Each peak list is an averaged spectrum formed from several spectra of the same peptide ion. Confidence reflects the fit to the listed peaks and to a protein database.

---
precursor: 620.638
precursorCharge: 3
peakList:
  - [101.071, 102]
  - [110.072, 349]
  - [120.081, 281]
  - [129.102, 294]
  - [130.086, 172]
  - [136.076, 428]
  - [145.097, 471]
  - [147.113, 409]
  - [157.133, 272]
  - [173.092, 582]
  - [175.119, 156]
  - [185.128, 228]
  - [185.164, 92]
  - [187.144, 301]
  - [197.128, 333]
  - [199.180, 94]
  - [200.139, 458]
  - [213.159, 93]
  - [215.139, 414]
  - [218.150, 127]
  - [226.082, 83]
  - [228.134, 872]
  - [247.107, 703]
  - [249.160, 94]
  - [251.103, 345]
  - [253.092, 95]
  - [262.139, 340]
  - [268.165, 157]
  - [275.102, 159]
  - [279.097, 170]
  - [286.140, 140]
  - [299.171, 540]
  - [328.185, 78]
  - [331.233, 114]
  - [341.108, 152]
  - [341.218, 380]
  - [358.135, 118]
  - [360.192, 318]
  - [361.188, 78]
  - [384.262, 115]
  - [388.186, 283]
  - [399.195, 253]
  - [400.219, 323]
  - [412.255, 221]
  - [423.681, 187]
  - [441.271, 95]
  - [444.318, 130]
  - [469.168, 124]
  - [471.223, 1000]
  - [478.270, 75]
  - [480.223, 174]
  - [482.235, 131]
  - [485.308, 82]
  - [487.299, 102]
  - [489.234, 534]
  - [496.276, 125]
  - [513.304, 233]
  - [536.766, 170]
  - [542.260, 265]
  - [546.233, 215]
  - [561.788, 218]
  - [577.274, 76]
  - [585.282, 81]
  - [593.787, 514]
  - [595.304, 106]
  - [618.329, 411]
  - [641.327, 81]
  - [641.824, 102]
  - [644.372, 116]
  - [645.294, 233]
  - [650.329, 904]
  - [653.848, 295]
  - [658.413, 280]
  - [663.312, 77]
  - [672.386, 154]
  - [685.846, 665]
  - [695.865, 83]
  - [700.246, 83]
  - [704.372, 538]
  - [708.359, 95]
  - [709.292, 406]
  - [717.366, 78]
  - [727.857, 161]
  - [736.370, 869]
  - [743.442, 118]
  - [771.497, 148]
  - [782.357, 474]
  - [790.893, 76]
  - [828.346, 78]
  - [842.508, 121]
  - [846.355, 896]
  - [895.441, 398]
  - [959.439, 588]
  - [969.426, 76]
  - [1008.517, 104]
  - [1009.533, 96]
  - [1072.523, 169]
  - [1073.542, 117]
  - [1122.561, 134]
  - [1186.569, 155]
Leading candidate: Q[-17.0265]YITALN[+0.9840]IIHYM[+15.9949]HDK - almost certain, 99%
Bonds covered: 11 of 14
Source protein: Formate acetyltransferase 1 (pflB, P09373)
Location: 490-504
Species: Escherichia coli
Order taken from the database: Q1-Y2, A5-N7
Marked peaks: Imm-H at 110.072, y(1)-H2O at 129.102, y(1)-NH3 at 130.086, Imm-Y at 136.076, y(1) at 147.113, a(2) at 247.107, y(2) at 262.139, b(2) at 275.102, a(3) at 360.192, b(3) at 388.186, y(3) at 399.195, y(6)^2+ at 423.681, b(4)-H2O at 471.223, y(7)^2+ at 480.223, y(4)-CH4SO at 482.235, b(4) at 489.234, y(8)^2+ at 536.766, b(5)-H2O at 542.260, y(4) at 546.233, y(5)-CH4SO at 645.294, y(5) at 709.292, y(12)-H2O^2+ at 727.857, y(6)-CH4SO at 782.357, y(6)-H2O at 828.346, y(6) at 846.355, y(7)-CH4SO at 895.441, y(7) at 959.439, y(8)-CH4SO at 1008.517, y(8)-CH4SO iso1 at 1009.533, y(8) at 1072.523, y(8) iso1 at 1073.542

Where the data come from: In terms of species, the sample is from Escherichia coli. Fragmentation technique: HCD.